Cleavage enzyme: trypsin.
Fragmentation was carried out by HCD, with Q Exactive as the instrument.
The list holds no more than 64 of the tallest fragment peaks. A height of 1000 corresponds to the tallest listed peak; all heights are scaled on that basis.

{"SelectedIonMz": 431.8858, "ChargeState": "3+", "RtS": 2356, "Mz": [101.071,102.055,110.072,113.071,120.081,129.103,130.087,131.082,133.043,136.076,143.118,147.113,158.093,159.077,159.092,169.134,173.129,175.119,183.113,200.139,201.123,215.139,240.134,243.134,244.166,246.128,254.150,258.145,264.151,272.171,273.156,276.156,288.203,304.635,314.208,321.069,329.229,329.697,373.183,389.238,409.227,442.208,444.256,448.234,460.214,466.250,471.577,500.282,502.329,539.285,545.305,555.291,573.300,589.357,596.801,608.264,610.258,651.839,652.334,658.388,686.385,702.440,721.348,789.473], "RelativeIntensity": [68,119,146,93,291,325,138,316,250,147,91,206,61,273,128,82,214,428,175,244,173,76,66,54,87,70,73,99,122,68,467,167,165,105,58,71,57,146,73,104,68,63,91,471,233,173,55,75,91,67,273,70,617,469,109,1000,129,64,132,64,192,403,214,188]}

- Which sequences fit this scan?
  1. TDRSILC[Carbamidomethyl]C[Carbamidomethyl]LR: 99%

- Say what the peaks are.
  {"175.12": "y_1", "288.20": "y_2", "448.23": "y_3", "608.26": "y_4", "304.64": "y_4++", "721.35": "y_5", "539.29": "y_8++", "596.80": "y_9++", "373.18": "b_3", "460.21": "b_4", "573.30": "b_5", "686.39": "b_6", "158.09": "y_1-NH3", "442.21": "b_4-H2O", "555.29": "b_5-H2O", "545.31": "a_5", "658.39": "a_6", "314.21": "int. SIL", "133.04": "immonium C(cam)"}

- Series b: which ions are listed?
  b3, b4, b5 and b6.

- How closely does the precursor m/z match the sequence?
  By calculation the m/z is 431.8849, which means an error of +2.0 ppm.

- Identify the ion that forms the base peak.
  The peak at m/z 608.264 is y_4: the last 4 residues (CCLR), charge 1+.